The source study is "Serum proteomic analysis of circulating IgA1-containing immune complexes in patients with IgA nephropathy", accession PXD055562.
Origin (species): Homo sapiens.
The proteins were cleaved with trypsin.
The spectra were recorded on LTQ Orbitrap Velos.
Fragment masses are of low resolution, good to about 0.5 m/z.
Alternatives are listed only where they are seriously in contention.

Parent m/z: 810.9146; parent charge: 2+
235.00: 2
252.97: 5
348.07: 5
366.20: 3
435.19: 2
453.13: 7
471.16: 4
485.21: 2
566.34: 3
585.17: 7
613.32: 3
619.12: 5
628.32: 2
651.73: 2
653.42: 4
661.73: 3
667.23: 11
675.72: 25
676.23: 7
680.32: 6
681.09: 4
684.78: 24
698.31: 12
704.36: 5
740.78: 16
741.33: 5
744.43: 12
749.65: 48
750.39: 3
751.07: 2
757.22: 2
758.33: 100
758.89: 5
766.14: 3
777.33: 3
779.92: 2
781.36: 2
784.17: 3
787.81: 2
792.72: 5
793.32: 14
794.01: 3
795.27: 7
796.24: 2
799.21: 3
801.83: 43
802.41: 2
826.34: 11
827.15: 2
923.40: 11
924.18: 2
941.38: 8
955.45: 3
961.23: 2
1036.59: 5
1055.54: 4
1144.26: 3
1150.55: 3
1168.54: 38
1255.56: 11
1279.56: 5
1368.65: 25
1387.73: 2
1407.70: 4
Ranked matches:
1. NVKENIQDNISLFS, probability 0.99
PTMs: none
Elemental formula: C70H113N19O25
Theoretical neutral mass: 1619.8155 Da
Share of listed intensity explained: 60%
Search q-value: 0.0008
Protein's organism: Homo sapiens
Observed mass: 1619.815 Da
Specificity: one end was not made by the enzyme
Order not fixed by the main ion series: N1-V2
Matched peaks:
235.00: 2 y2-18
252.97: 5 y2
348.07: 5 y3-18
366.20: 3 y3
435.19: 2 y4-18
453.13: 7 ?
471.16: 4 b4
485.21: 2 ?
566.34: 3 y5
585.17: 7 b5
613.32: 3 ?
619.12: 5 ?
628.32: 2 ?
651.73: 2 ?
653.42: 4 ?
661.73: 3 ?
667.23: 11 ?
675.72: 25 ?
676.23: 7 ?
680.32: 6 ?
681.09: 4 ?
684.78: 24 b12(2+)
698.31: 12 b6
704.36: 5 y12(2+)
740.78: 16 ?
741.33: 5 ?
744.43: 12 ?
749.65: 48 ?
750.39: 3 ?
751.07: 2 ?
757.22: 2 ?
758.33: 100 b13(2+)
758.89: 5 ?
766.14: 3 ?
777.33: 3 y7-18
779.92: 2 ?
781.36: 2 ?
784.17: 3 ?
787.81: 2 ?
792.72: 5 ?
793.32: 14 ?
794.01: 3 ?
795.27: 7 y7
796.24: 2 y7 M+1
799.21: 3 ?
801.83: 43 parent-18(2+)
802.41: 2 ?
826.34: 11 b7
827.15: 2 b7 M+1
923.40: 11 y8
924.18: 2 ?
941.38: 8 b8
955.45: 3 ?
961.23: 2 ?
1036.59: 5 y9
1055.54: 4 b9
1144.26: 3 ?
1150.55: 3 ?
1168.54: 38 b10
1255.56: 11 b11
1279.56: 5 y11
1368.65: 25 b12
1387.73: 2 ?
1407.70: 4 y12